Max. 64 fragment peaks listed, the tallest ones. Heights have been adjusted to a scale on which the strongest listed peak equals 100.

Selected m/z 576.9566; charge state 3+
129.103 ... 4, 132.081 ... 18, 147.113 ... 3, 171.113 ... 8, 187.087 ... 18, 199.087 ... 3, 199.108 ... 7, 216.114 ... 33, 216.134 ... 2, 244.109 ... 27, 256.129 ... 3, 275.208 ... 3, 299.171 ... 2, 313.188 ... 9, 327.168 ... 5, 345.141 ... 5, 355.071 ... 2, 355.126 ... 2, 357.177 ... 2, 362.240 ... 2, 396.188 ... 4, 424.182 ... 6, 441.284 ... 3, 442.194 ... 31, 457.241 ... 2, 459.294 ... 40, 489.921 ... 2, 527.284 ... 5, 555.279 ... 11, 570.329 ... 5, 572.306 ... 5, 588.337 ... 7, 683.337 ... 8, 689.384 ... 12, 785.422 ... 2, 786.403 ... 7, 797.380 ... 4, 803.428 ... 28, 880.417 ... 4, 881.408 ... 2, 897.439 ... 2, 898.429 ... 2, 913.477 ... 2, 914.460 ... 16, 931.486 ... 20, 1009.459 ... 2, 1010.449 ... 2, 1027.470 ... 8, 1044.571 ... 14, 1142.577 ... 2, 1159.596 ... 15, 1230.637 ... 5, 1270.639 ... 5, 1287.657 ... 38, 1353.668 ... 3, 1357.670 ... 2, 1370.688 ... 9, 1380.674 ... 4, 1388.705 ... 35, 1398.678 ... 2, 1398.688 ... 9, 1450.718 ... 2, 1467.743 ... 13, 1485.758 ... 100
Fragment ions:
147.113	y1 +K
275.208	y2 +K
362.240	y3 +S
459.294	y4 +P
588.337	y5 +E
689.384	y6 +T
803.428	y7 +N
931.486	y8 +Q
1044.571	y9 +I
1159.596	y10 +D
1230.637	y11 +A
1287.657	y12 +G
1388.705	y13 +T
1485.758	y14 +P
244.109	b2 +GW
129.103	y1-H2O
441.284	y4-H2O
570.329	y5-H2O
785.422	y7-H2O
786.403	y7-NH3
913.477	y8-H2O
914.460	y8-NH3
457.241	y8-H2O++
1142.577	y10-NH3
1270.639	y12-NH3
1370.688	y13-H2O
1467.743	y14-H2O
216.114	a2
171.113	int(PT-CO)
199.108	int(PT)
216.134	int(SK)
256.129	int(PTG)
313.188	int(PSK)
327.168	int(PTGA)
345.141	int(NTE)
357.177	int(DIQ)
442.194	int(NTEP)
555.279	int(PTGADI)
Peptide candidates:
  GWPTGADIQNTEPSKK: almost certain, 99%
Molecular formula: C75H117N21O26; Monoisotopic mass: 1727.8479 Da; Precursor error: +0.1 ppm; Backbone bonds with an ion: 14 of 15; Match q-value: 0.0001; Measured neutral mass: 1727.848 Da; Order not fixed by the main ion series: G1-W2

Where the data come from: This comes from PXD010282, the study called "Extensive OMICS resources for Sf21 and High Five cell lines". Species in the dataset: Spodoptera frugiperda and Trichoplusia ni. Proteolysis was carried out with trypsin. Charge deconvolution was applied to those fragments whose charge was readable.